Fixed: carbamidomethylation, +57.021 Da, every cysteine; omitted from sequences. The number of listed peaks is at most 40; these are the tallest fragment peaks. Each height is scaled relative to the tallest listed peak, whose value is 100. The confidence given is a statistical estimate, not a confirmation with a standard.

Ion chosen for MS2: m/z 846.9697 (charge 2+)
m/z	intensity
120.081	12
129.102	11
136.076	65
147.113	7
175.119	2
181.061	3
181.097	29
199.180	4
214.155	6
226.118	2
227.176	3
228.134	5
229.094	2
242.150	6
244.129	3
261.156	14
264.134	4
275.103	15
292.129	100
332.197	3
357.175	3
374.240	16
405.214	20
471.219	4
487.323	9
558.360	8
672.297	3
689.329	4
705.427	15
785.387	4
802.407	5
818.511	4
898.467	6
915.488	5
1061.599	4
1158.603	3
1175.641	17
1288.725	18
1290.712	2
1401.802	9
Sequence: YQILNNEIFAILNK
Assignment confidence: 99%
Calculated monoisotopic mass: 1691.9247 Da
Explained intensity: 85%
Backbone bonds with an ion: 11 of 13
Neutral mass: 1691.925 Da
Peak labels:
120.081,immonium F
129.102,y(1)-H2O
136.076,immonium Y
147.113,y(1)
199.180,IL-CO internal
214.155,QI-CO internal
227.176,IL internal
228.134,LN internal
229.094,NN internal
242.150,QI internal
244.129,y(2)-NH3
261.156,y(2)
264.134,a(2)
275.103,b(2)-NH3
292.129,b(2)
332.197,IFA internal
357.175,NEI internal
374.240,y(3)
405.214,b(3)
471.219,LNNE internal
487.323,y(4)
558.360,y(5)
705.427,y(6)
818.511,y(7)
1061.599,y(9)
1175.641,y(10)
1288.725,y(11)
1401.802,y(12)

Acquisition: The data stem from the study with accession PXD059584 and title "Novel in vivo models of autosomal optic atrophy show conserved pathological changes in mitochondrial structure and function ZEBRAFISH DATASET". The analysed material came from Danio rerio. For digestion, trypsin was used. Instrument used: Q Exactive. Note that fragments of known charge are reported as if singly charged.